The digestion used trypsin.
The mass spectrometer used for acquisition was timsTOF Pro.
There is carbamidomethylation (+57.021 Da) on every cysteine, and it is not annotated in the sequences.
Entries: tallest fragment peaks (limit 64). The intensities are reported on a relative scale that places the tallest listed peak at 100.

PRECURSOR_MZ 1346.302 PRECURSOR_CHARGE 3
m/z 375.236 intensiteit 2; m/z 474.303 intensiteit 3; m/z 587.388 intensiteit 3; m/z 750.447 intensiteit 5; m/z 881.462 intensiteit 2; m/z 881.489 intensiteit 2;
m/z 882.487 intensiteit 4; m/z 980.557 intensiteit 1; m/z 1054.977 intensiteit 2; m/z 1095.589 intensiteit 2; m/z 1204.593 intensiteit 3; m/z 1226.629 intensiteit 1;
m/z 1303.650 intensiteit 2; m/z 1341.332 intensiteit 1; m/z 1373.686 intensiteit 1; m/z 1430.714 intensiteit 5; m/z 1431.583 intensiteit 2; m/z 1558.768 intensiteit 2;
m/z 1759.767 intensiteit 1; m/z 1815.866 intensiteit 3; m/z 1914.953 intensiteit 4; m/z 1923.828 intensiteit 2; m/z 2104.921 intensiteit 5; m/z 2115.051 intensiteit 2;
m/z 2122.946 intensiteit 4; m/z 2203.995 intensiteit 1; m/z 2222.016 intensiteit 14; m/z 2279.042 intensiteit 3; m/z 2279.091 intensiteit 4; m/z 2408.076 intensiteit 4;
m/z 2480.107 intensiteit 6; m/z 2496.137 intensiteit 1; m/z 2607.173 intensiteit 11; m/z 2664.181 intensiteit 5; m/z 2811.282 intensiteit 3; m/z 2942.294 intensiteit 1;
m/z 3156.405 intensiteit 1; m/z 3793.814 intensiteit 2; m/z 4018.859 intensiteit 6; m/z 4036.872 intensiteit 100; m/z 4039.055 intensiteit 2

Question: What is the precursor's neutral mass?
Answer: Neutral mass: 4035.884 Da; formula: (m/z − 1.00728) × 3.

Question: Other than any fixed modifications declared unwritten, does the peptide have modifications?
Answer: None to report.

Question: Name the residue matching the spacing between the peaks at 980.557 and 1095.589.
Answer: The spacing of 115.032 matches aspartate (D), whose residue mass is 115.027.

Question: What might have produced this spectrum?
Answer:
- DEPLSCDKEEDISIQYTVVGEAQGFMDVMYLVLSR (confidence 99%)

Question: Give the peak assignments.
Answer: 375.236 (y3) | 474.303 (y4) | 587.388 (y5) | 750.447 (y6) | 881.489 (y7) | 980.557 (y8) | 1095.589 (y9) | 1226.629 (y10) | 1373.686 (y11) | 1430.714 (y12) | 1558.768 (y13) | 1815.866 (y16) | 1914.953 (y17) | 2115.051 (y19) | 1303.650 (y23++) | 1431.583 (b12) | 1759.767 (b15) | 2122.946 (b18) | 2222.016 (b19) | 2279.042 (b20) | 2408.076 (b21) | 2607.173 (b23) | 2664.181 (b24) | 2811.282 (b25) | 2942.294 (b26) | 3156.405 (b28) | 2104.921 (b18-H2O) | 2203.995 (b19-H2O) | 4036.872 (precursor)

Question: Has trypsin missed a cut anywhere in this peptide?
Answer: 1 altogether: after K8.